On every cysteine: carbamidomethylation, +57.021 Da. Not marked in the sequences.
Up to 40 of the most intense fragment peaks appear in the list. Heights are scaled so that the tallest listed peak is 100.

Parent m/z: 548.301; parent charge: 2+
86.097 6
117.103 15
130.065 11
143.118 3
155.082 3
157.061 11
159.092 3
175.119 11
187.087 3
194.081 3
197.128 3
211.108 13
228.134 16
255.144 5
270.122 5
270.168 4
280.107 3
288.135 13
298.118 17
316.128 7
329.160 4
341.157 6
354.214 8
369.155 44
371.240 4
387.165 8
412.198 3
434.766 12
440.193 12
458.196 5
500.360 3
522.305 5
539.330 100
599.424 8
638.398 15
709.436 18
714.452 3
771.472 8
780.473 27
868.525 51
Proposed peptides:
1) EWAAVPAPVR [99%]
Modified residues: none | Molecular formula: C51H78N14O13 | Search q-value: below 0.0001 | Source protein: aldehyde dehydrogenase (NAD(+)) (aldH, Q0RHH2) | Precursor neutral mass: 1094.587 Da | Stretches of unproven order: E1-W2, P6-A7, P8-V9
Explained peaks: 159.09: immonium W; 175.12: y1; 197.13: internal-VP; 270.17: y5++; 288.14: a2; 298.12: b2-H2O; 316.13: b2; 329.16: internal-WAA; 354.21: y3-NH3; 369.16: b3-H2O; 371.24: y3; 387.17: b3; 440.19: b4-H2O; 522.31: y5-NH3; 539.33: y5; 638.40: y6; 709.44: y7; 780.47: y8
Apparently also in the isolation window: VQPGDVIIVR, charge 2, m/z 548.33; its peaks: 228.13: b2; 599.42: y5; 714.45: y6; 771.47: y7; 868.53: y8

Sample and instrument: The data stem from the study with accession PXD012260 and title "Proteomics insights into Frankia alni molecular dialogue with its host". The sample was sourced from Frankia alni ACN14a. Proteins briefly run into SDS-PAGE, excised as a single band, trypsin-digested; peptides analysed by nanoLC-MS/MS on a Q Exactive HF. The sample: strain: ACN14a. Peptides were produced with trypsin as the protease.